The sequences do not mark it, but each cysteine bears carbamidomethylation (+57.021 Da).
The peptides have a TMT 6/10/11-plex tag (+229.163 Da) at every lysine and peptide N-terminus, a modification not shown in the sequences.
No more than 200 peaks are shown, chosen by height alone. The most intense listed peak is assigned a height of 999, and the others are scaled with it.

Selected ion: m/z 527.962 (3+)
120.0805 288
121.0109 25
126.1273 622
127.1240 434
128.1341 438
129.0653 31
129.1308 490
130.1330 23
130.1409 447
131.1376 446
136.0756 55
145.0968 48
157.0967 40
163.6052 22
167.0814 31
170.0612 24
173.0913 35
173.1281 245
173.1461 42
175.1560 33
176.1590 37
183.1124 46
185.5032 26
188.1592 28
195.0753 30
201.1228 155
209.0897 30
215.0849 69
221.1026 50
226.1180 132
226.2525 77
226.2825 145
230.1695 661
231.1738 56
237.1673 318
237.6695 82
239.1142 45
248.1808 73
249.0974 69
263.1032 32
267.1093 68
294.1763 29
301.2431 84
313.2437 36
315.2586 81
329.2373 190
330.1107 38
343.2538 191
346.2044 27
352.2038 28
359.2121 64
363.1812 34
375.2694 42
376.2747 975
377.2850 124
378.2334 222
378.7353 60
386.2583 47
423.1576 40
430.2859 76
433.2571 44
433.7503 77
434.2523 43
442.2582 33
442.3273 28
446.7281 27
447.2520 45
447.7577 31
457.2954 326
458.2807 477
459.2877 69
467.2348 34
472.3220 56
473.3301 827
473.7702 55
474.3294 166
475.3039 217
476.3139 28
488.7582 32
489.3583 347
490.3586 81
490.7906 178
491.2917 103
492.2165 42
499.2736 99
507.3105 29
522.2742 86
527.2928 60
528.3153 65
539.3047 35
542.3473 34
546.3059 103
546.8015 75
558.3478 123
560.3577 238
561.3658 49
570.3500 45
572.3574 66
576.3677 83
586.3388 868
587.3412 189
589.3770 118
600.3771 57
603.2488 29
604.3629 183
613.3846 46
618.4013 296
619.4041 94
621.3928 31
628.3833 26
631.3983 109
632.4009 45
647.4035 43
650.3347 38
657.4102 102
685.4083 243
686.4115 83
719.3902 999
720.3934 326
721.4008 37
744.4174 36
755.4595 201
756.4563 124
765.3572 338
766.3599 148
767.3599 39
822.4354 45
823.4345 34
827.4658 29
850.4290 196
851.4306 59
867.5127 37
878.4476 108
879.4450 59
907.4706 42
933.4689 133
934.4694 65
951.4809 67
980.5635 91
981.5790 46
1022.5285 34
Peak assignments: 376.2747 y1+ +K | 473.3301 y2+ +P | 237.1673 y2++ | 560.3577 y3+ +S | 631.3983 y4+ +A | 343.2538 b1+ +L | 457.2954 b2+ +N | 604.3629 b3+ +F | 719.3902 b4+ +D | 850.4290 b5+ +M | 951.4809 b6+ +T | 542.3473 y3-H2O+ | 613.3846 y4-H2O+ | 933.4689 b6-H2O+ | 315.2586 a1+ | 576.3677 a3+ | 822.4354 a5+ | 120.0805 immonium F | 230.1695 whole tag | 126.1273 tag reporter | 127.1240 tag reporter | 128.1341 tag reporter | 129.1308 tag reporter | 130.1330 tag reporter | 130.1409 tag reporter | 131.1376 tag reporter | 231.1738 whole tag iso1 | 237.6695 y2++ iso1 | 474.3294 y2+ iso1 | 561.3658 y3+ iso1 | 632.4009 y4+ iso1 | 720.3934 b4+ iso1 | 721.4008 b4+ iso2 | 823.4345 a5+ iso1 | 851.4306 b5+ iso1 | 934.4694 b6-H2O+ iso1
Best match: LNFDMTASPK
How sure: 99%
Lower-ranked matches: none in contention
Modified residues: only the fixed ones
Molecular formula: C65[13C]8H118N14[15N]2O20S
Calculated mass: 1580.8638 Da
Share of listed intensity explained: 51%
Backbone bonds with an ion: 9 of 9
From protein: MYND-type zinc finger-containing chromatin reader ZMYND8 (ZMYND8, Q9ULU4)
Observed mass: 1580.864 Da
Order not fixed by the main ion series: none

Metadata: Organism(s): Homo sapiens. The sample: strain: SaOS-2; material: osteosarcoma cells; tmt mix: MST4 overexpression and empty vector control, three replicates each. The enzyme used for digestion was trypsin. Fragment spectra were generated by HCD and measured on Orbitrap Fusion.